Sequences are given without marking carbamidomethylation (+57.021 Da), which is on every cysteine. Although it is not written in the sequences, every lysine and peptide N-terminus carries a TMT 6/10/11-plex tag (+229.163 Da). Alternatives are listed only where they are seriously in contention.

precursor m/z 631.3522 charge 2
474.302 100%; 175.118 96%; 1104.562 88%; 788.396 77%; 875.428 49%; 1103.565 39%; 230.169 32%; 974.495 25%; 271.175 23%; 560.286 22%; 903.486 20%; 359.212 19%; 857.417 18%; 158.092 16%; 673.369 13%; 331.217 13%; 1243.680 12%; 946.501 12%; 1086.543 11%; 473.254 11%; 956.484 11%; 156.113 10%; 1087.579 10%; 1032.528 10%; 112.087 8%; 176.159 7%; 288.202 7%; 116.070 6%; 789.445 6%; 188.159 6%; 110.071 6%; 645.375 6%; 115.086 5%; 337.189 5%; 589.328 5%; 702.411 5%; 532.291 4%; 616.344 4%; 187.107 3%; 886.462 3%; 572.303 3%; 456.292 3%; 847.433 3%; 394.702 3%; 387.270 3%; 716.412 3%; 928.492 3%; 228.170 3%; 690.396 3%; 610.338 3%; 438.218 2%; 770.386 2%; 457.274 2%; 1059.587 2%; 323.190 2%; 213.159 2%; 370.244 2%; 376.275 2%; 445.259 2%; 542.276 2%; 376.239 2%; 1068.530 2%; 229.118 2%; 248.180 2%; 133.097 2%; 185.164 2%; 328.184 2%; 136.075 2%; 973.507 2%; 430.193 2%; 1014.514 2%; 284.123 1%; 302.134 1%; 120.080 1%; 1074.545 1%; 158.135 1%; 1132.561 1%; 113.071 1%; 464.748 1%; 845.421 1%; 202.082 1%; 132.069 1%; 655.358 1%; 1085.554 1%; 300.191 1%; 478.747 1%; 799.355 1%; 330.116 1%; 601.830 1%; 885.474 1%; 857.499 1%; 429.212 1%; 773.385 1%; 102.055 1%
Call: ENSIDSVLR [very strong]
Mods: only the fixed ones
Formula: C50[13C]4H93N14[15N]O19
Mass error: +1.7 ppm
Explained intensity: 71%
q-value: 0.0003
Protein: HP domain-containing protein (NEMVEDRAFT_v1g203827, A7RY13)
Position in protein: 206-214
Taxon: Nematostella vectensis
Measured neutral mass: 1260.690 Da
Order not fixed by the main ion series: none
Fragment ions: 175.118 is y1, 288.202 is y2, 387.270 is y3, 474.302 is y4, 589.328 is y5, 702.411 is y6, 789.445 is y7, 903.486 is y8, 359.212 is b1, 473.254 is b2, 560.286 is b3, 673.369 is b4, 788.396 is b5, 875.428 is b6, 974.495 is b7, 1087.579 is b8, 158.092 is y1-NH3, 271.175 is y2-NH3, 370.244 is y3-NH3, 456.292 is y4-H2O, 457.274 is y4-NH3, 572.303 is y5-NH3, 885.474 is y8-H2O, 886.462 is y8-NH3, 542.276 is b3-H2O, 655.358 is b4-H2O, 770.386 is b5-H2O, 857.417 is b6-H2O, 956.484 is b7-H2O, 331.217 is a1, 445.259 is a2, 532.291 is a3, 645.375 is a4, 847.433 is a6, 946.501 is a7, 1059.587 is a8, 185.164 is internal VL-CO, 187.107 is internal SV, 202.082 is internal NS, 213.159 is internal VL, 229.118 is internal ID, 284.123 is internal DSV-H2O, 300.191 is internal SVL, 302.134 is internal DSV, 430.193 is internal NSID, 102.055 is imm(E), 112.087 is imm(R-NH3), 230.169 is whole tag

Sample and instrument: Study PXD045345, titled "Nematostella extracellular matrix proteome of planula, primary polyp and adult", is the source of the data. The biological material was derived from Nematostella vectensis. Sample conditions: material: decellularized mesoglea (extracellular matrix). Proteolysis: trypsin. Instrument for these spectra: Q Exactive.